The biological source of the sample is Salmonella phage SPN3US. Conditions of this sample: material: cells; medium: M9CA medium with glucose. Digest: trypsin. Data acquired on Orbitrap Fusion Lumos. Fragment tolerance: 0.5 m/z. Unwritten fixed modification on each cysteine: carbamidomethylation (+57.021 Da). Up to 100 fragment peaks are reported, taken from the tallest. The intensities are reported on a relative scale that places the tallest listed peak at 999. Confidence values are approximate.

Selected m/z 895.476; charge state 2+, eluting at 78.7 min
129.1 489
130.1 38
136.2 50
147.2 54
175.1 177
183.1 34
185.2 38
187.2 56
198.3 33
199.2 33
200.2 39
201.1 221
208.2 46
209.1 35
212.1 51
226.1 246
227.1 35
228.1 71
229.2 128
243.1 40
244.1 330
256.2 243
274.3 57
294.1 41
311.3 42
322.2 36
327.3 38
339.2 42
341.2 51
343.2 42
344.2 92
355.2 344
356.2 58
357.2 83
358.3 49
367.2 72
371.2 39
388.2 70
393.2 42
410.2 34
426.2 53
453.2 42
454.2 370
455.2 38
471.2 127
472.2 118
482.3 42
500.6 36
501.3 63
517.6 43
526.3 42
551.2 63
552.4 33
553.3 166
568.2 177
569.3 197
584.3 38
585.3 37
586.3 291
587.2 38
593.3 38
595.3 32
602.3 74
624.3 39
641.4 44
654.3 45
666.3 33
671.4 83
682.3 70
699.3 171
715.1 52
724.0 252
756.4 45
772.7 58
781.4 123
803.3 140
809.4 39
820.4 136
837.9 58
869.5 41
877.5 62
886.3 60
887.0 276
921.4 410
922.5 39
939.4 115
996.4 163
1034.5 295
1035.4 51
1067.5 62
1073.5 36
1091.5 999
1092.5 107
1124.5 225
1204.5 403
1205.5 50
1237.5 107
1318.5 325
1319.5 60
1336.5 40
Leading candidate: DLDKNLGLTW[Dioxidation]TLNVR
Estimated probability: 90%
Lower-ranked matches: none
Elemental formula: C78H128N22O26 | Monoisotopic mass: 1788.9370 Da | Bonds covered: 13 of 14 | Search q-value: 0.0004 | Protein match: Putative major capsid protein (SPN3US_0075, G5DEG8) | Location: 136-150 | Taxon: Salmonella phage | Observed mass: 1788.937 Da | Residues whose order the peaks leave open: D1-L2
Marked peaks:
175.1	y1
201.1	a2
229.2	b2
256.2	y2-H2O
274.3	y2
344.2	b3
371.2	y3-NH3
388.2	y3
454.2	b4-H2O
501.3	y4
568.2	b5-H2O
569.3	b5-NH3
584.3	y5-H2O
586.3	b5
587.2	b5 M+1
602.3	y5
671.4	a6
682.3	b6-NH3
699.3	b6
724.0	y12++
756.4	b7
781.4	y13++
803.3	y6-NH3
820.4	y6
869.5	b8
921.4	y7
922.5	y7 M+1
1034.5	y8
1035.4	y8 M+1
1073.5	y9-H2O
1091.5	y9
1092.5	y9 M+1
1204.5	y10
1205.5	y10 M+1
1318.5	y11
1319.5	y11 M+1